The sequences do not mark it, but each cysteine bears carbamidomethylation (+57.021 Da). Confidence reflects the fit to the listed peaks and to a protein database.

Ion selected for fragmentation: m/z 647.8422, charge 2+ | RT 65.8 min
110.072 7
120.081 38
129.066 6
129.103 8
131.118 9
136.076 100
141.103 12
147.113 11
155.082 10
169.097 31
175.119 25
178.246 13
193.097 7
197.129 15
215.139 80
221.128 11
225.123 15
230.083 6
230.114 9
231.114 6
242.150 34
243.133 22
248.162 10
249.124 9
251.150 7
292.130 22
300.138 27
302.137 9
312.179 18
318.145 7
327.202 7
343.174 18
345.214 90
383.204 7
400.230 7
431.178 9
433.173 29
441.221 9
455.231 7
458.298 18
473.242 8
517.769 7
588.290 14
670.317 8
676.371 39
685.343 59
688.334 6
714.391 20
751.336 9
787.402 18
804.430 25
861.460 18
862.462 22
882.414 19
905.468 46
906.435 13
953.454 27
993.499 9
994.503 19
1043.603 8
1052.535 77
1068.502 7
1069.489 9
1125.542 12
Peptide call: EIFTQSMLPTK
Probability: 0.99
Modified residues: none
Elemental formula: C58H95N13O18S
Intensity explained: 34%
Bonds covered: 7 of 10
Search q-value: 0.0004
Precursor neutral mass: 1293.670 Da
Stretches of unproven order: E1-I2, F3-T4, S6-M7
Identified fragments:
110.072 7 ?
120.081 38 imm F
129.066 6 ?
129.103 8 y1-H2O
131.118 9 ?
136.076 100 ?
141.103 12 ?
147.113 11 y1
155.082 10 ?
169.097 31 ?
175.119 25 ?
178.246 13 ?
193.097 7 ?
197.129 15 ?
215.139 80 a2
221.128 11 int. FT-CO
225.123 15 b2-H2O
230.083 6 ?
230.114 9 int. TQ
231.114 6 int. FT-H2O
242.150 34 ?
243.133 22 b2
248.162 10 y2
249.124 9 int. FT
251.150 7 ?
292.130 22 ?
300.138 27 ?
302.137 9 ?
312.179 18 ?
318.145 7 ?
327.202 7 y3-H2O
343.174 18 ?
345.214 90 y3
383.204 7 ?
400.230 7 ?
431.178 9 ?
433.173 29 ?
441.221 9 ?
455.231 7 ?
458.298 18 y4
473.242 8 b4-H2O
517.769 7 y9-H2O++
588.290 14 ?
670.317 8 ?
676.371 39 y6
685.343 59 ?
688.334 6 b6-H2O
714.391 20 ?
751.336 9 ?
787.402 18 y7-NH3
804.430 25 y7
861.460 18 ?
862.462 22 ?
882.414 19 ?
905.468 46 ?
906.435 13 ?
953.454 27 ?
993.499 9 ?
994.503 19 ?
1043.603 8 ?
1052.535 77 ?
1068.502 7 ?
1069.489 9 ?
1125.542 12 ?
Likely also present: AGYM[+15.9949]PGYDYGYPFEHR, charge 3, m/z 646.94; its peaks: b2 129.066, y1 175.119, b3 292.130, y2 312.179, y3 441.221, y4 588.290, y5 685.343

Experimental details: Sample organism: Moorella thermoacetica ATCC 39073. Conditions of this sample: strain: ATCC 39073. The digesting enzyme was trypsin. Run on Orbitrap Fusion Lumos, fragmented with HCD.